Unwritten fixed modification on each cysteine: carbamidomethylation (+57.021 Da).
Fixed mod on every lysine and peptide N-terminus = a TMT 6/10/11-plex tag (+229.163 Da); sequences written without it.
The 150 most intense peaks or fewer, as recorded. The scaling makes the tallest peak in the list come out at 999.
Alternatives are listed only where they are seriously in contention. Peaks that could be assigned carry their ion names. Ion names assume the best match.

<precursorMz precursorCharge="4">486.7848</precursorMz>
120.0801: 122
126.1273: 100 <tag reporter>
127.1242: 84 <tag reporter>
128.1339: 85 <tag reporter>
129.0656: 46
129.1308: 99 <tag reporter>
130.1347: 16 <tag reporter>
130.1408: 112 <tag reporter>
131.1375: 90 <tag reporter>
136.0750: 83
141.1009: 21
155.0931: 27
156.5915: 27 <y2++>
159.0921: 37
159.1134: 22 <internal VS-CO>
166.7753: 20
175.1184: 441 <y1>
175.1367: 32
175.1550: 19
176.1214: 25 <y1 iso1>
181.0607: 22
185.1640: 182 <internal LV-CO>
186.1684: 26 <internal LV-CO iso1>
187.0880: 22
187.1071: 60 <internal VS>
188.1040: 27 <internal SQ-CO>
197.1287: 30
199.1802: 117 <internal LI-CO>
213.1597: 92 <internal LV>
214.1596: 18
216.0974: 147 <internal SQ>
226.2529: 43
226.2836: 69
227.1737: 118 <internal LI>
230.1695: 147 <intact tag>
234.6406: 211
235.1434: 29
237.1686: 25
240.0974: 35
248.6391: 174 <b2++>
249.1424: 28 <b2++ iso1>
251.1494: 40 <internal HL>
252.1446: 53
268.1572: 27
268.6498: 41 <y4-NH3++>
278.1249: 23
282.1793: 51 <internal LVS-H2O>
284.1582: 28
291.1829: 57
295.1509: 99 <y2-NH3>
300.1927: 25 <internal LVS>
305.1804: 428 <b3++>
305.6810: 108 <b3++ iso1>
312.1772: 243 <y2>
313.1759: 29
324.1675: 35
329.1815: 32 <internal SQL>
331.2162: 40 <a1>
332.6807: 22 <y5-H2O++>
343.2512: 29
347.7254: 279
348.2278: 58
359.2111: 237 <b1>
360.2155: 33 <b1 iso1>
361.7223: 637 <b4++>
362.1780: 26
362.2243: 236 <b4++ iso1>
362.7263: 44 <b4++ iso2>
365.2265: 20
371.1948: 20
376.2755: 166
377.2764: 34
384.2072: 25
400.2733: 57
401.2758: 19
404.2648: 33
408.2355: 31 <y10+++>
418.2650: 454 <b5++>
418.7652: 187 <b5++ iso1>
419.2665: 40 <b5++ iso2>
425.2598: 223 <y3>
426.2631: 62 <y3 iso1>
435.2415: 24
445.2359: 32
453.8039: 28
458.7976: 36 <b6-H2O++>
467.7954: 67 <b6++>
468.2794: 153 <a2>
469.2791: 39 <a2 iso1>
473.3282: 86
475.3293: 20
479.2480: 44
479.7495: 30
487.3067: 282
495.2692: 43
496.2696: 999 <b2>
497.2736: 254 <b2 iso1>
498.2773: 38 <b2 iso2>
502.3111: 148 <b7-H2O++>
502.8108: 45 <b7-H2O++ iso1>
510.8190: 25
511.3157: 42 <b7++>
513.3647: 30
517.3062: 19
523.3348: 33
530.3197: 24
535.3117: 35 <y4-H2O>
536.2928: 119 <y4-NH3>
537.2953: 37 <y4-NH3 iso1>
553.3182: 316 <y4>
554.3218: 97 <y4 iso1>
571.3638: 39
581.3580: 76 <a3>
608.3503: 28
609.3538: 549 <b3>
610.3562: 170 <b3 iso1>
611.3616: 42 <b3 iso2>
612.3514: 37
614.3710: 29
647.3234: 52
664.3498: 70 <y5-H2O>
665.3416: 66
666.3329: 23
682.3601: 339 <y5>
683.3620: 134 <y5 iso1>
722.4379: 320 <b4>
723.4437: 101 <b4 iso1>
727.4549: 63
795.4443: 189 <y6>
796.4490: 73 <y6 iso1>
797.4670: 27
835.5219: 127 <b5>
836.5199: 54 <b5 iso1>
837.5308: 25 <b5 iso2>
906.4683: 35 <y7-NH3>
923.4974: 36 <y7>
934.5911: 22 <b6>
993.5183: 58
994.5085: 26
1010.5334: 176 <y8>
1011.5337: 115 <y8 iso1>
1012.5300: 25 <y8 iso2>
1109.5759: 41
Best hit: EHLILVSQLEQLHR [firm]
Mods: only the fixed ones
Molecular formula: C84[13C]4H147N24[15N]O24
Calculated monoisotopic mass: 1943.1155 Da
Backbone bonds with an ion: 13 of 13
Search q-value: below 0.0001
Residues whose order the peaks leave open: none

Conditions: Sample: Homo sapiens. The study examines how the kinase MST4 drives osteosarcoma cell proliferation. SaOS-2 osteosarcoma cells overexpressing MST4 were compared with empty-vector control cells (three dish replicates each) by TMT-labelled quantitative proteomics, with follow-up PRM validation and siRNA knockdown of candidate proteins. Sample conditions: strain: SaOS-2; material: osteosarcoma cells; tmt mix: MST4 overexpression and empty vector control, three replicates each. The proteins underwent trypsin digestion. Fragment spectra were generated by HCD and measured on Orbitrap Fusion.